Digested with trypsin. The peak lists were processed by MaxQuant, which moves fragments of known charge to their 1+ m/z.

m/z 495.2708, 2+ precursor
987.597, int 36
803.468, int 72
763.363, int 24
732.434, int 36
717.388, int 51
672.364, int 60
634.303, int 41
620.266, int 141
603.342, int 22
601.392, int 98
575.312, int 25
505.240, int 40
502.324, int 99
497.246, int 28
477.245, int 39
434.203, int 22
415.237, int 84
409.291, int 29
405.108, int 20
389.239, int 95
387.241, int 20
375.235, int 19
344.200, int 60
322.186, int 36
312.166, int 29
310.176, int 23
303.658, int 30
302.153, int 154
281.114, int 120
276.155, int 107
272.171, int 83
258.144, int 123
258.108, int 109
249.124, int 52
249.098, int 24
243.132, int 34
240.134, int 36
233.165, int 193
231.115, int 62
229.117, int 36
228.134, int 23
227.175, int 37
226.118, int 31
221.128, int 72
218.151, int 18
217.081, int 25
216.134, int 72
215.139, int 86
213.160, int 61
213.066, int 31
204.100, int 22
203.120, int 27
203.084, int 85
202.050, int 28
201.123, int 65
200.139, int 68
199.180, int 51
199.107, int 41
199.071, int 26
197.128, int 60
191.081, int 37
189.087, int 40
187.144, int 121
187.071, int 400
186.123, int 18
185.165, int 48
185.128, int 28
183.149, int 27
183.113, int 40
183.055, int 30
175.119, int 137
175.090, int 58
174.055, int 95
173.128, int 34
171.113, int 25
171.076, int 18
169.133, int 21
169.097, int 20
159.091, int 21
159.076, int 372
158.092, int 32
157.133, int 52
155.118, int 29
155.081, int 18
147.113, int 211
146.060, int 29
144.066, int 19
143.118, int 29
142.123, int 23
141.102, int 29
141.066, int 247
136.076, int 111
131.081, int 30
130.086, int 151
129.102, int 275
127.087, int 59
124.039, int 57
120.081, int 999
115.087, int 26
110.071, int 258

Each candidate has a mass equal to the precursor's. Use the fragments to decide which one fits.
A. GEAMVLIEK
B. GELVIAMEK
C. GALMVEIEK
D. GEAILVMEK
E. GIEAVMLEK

A. Matched b and y fragment ions: 9 for A, 4 for B, 3 for C, 7 for D and 5 for E.

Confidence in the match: 99%
Identified fragments: 129.10 = y1-H2O, 130.09 = y1-NH3, 147.11 = y1, 159.08 = a2, 187.07 = b2, 258.11 = b3, 258.14 = y2-H2O, 276.16 = y2, 302.15 = internal AMV, 344.20 = internal MVL, 389.24 = y3, 415.24 = internal AMVL, 502.32 = y4, 601.39 = y5, 732.43 = y6, 803.47 = y7